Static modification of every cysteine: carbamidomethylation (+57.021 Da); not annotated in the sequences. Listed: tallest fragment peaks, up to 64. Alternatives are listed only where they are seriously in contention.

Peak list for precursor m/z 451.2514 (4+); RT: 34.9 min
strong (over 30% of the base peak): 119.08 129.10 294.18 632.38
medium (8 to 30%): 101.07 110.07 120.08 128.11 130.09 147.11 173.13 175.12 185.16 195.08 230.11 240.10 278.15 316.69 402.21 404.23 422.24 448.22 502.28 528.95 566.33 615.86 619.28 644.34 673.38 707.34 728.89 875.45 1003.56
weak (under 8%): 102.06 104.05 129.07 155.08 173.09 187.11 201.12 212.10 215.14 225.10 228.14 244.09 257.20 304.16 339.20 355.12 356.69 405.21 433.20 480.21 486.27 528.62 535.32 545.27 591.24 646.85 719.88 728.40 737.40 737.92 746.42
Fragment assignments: 101.07 -> imm(Q) | 102.06 -> imm(E) | 120.08 -> imm(F) | 129.10 -> y1-18 | 130.09 -> y1-17 | 147.11 -> y1 | 173.13 -> a2 | 201.12 -> b2 | 294.18 -> y2 | 316.69 -> y5^2 | 339.20 -> PLQ internal | 404.23 -> y3-18 | 405.21 -> y3-17 | 422.24 -> y3 | 502.28 -> y8^2 | 535.32 -> y4 | 566.33 -> y9^2 | 615.86 -> y10^2 | 632.38 -> y5 | 673.38 -> y11^2 | 728.40 -> y12-18^2 | 728.89 -> y12-17^2 | 746.42 -> y6 | 1003.56 -> y8
Best hit: VTQQDVKKENPLQFK [0.99]
Modifications: none; Explained intensity: 52%; Cleavages seen: 11 of 14; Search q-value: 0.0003; Protein: Radixin (RDX, P35241); Position in protein: 65-79; Residues whose order the peaks leave open: V1-T2, K8-E9

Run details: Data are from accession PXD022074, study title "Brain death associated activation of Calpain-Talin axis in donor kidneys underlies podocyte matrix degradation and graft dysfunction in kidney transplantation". Sampled organism(s): Homo sapiens. The sample: run type: fraction series; material: kidney cortex biopsy, pooled; fraction: gel slice 10. Digestion: trypsin. Recorded on Q Exactive HF.